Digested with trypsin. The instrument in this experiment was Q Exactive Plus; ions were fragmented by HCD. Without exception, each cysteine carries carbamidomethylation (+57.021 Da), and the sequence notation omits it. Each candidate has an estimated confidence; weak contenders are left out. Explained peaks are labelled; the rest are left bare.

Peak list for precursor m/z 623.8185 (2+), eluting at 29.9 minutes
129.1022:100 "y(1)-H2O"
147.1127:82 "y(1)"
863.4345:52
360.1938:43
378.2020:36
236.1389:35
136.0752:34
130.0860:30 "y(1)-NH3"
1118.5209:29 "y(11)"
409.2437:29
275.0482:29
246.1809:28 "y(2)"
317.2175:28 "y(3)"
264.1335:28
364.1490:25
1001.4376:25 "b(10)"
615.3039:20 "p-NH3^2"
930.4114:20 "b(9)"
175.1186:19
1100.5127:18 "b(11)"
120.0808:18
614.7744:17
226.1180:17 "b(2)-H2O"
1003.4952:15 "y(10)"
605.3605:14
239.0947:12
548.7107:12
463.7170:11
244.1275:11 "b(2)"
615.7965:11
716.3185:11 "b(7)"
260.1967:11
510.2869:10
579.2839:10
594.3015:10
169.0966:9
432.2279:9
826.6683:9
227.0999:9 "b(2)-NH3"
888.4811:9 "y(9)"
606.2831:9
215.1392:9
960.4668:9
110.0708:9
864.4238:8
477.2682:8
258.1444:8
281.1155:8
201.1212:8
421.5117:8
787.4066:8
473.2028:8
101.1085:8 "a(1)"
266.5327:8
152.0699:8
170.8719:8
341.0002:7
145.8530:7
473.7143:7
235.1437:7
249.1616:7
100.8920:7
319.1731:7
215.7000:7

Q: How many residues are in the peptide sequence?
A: The peptide is 12 residues long.

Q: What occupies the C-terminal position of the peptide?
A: Lysine, i.e. K.

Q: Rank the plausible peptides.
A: KDDGSNVVDAVK
Est. probability: 99%

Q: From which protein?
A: Uncharacterized protein (AXG93_638s1160, A0A176W525), residues 63 to 74.

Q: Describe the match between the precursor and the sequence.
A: Referenced to the computed m/z of 623.8173, the error is +1.9 ppm.